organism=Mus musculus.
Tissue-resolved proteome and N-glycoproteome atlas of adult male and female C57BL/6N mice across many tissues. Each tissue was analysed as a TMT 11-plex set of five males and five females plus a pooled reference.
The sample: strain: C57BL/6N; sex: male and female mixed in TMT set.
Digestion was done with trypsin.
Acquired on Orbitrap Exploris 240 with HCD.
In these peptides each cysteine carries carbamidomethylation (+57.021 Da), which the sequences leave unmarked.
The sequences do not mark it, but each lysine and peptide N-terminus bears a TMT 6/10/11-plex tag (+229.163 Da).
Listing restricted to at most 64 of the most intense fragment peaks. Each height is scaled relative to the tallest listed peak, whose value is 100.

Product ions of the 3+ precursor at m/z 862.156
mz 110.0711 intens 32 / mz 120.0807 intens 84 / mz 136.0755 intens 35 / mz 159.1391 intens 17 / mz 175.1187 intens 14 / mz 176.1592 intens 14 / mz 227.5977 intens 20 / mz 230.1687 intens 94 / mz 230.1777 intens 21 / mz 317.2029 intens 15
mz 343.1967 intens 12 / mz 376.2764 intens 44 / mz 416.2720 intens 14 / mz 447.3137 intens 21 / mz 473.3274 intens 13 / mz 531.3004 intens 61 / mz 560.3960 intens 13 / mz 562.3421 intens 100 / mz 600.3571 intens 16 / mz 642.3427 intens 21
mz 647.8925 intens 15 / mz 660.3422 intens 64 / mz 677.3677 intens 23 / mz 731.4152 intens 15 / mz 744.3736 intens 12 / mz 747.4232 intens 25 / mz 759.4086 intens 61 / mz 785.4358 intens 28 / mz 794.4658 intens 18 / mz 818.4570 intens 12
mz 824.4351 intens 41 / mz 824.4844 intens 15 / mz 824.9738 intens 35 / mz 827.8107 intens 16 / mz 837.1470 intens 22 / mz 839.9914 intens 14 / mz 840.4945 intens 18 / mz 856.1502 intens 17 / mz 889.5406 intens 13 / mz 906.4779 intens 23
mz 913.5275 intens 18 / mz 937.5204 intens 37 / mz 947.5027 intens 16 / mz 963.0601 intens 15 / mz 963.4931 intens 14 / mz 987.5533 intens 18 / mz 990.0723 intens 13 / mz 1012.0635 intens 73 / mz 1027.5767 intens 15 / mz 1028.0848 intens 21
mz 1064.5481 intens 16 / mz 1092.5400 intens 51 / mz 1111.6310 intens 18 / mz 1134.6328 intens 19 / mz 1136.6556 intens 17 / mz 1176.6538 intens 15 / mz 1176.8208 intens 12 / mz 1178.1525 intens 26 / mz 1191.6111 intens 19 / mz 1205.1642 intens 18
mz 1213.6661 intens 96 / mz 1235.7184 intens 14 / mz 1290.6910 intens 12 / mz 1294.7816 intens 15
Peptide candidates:
1. SVDEVFGEVVKIFDKEG (99%)
Modified residues: only the fixed ones
Share of listed intensity explained: 57%
Backbone bonds with an ion: 14 of 16
Protein's organism: Mus musculus
Matched peaks:
  562.3421 y3
  230.1687 cleaved tag
  120.0807 imm. F
  1012.0635 b14(2+)
  660.3422 b4
  531.3004 b3
  759.4086 b5
  1092.5400 b8
  824.4351 y5
  937.5204 y6
  677.3677 y4
  906.4779 b6
  1028.0848 y14(2+) iso1
  1191.6111 b9
  1134.6328 y16(2+)
  840.4945 y11(2+) iso1
  913.5275 y12(2+)
  856.1502 p-18(3+)
  1064.5481 a8
  1294.7816 y7
  1027.5767 y14(2+)
  731.4152 a5
  963.0601 y13(2+)
  317.2029 b1
  647.8925 y7(2+)
  416.2720 b2
  839.9914 y11(2+)
  963.4931 b7
  1290.6910 b10